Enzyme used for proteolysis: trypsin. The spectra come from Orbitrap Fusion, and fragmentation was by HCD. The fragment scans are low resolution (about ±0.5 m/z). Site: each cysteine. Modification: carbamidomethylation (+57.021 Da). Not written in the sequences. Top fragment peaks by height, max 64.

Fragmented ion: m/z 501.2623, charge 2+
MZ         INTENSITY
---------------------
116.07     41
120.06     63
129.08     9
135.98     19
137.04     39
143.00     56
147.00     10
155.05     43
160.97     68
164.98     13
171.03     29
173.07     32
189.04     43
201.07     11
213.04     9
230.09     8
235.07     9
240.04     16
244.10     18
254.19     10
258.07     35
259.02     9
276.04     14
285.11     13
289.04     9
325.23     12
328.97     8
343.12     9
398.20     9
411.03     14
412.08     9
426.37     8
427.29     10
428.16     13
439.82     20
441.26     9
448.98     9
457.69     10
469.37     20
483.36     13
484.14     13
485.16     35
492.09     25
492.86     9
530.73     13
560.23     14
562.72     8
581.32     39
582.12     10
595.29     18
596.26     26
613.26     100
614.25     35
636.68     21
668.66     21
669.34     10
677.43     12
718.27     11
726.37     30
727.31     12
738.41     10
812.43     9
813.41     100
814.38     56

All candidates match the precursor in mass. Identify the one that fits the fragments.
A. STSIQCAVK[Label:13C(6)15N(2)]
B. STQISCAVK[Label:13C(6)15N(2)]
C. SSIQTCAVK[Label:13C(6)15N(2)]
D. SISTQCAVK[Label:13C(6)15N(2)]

Selected: A, STSIQCAVK[Label:13C(6)15N(2)].

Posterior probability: 99%
Fragment assignments:
y1-H2O	137.04
y1	155.05
a2	160.97
b2-H2O	171.03
b2	189.04
y2	254.19
b3-H2O	258.07
b3	276.04
y3	325.23
y8++	457.69
y4	485.16
y5-NH3	596.26
y5	613.26
y5 M+1	614.25
y6	726.37
y6 M+1	727.31
y7	813.41
y7 M+1	814.38